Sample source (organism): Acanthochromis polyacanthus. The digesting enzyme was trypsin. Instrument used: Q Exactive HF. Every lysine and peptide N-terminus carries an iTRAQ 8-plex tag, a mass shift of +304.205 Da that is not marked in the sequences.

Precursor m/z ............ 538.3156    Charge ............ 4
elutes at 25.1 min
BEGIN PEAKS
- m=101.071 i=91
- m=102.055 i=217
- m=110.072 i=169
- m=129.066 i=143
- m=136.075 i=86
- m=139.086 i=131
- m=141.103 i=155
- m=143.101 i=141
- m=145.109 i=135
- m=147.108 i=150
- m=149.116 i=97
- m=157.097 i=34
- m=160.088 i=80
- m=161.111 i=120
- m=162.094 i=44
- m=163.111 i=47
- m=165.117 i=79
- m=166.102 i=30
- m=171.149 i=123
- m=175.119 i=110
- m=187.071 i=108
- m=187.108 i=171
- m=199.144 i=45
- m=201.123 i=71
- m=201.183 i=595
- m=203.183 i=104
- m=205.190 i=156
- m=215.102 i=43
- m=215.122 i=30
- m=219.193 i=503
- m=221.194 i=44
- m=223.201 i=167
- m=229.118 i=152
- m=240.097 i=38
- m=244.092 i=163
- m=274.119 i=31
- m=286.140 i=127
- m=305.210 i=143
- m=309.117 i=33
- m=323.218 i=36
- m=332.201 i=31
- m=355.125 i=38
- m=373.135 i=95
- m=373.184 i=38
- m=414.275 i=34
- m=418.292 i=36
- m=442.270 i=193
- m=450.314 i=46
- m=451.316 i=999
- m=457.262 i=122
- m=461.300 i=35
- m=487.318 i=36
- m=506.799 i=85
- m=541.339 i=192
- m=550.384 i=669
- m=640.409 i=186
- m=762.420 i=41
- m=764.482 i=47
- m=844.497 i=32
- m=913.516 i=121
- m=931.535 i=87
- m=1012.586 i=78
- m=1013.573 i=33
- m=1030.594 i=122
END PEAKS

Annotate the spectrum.
451.316 -> y1, 550.384 -> y2, 102.055 -> imm(E), 442.270 -> b1, 541.339 -> b2, 640.409 -> b3, 110.072 -> imm(H), 244.092 -> internal-GAD, 305.210 -> intact tag, 286.140 -> internal-VEG, 457.262 -> b6-H2O^2, 1030.594 -> b7, 913.516 -> b6-H2O, 373.135 -> internal-EGAD, 931.535 -> b6, 506.799 -> b7-H2O^2, 1012.586 -> b7-H2O, 764.482 -> y4, 414.275 -> a1, 844.497 -> b5

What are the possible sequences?
  HVVFGSVVEGADVVK - 0.99

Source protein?
Peptidyl-prolyl cis-trans isomerase (A0A3Q1GLX8), residues 126 to 140.